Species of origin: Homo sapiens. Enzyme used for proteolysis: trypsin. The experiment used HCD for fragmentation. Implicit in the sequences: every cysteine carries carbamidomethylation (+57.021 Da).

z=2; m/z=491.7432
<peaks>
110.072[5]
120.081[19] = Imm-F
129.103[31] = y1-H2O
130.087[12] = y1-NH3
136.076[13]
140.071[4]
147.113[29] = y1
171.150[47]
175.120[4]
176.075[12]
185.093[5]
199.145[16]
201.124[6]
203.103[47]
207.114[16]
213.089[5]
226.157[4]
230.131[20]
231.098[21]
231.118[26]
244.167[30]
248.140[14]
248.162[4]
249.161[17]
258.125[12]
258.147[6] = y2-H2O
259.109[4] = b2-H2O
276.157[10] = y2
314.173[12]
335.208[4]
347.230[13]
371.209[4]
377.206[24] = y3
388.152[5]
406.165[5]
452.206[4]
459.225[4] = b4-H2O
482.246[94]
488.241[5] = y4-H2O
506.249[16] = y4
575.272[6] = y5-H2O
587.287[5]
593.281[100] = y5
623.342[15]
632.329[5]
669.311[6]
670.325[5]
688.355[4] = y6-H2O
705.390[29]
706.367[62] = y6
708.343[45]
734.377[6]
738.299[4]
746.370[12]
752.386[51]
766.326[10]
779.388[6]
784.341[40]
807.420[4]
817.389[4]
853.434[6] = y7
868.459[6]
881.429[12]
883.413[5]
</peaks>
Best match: Q(deam)FLSETEK
Confidence: probable, 90%
Other candidates: QFLSETEK picked at isotope +1 (unlikely, 10%)
Theoretical neutral mass: 981.4655 Da
Backbone bonds with an ion: 7 of 7
Protein match: Ubiquitin carboxyl-terminal hydrolase isozyme L1 (UCHL1, P09936)
Position in protein: 116-123
Protein's organism: Homo sapiens
Measured neutral mass: 981.472 Da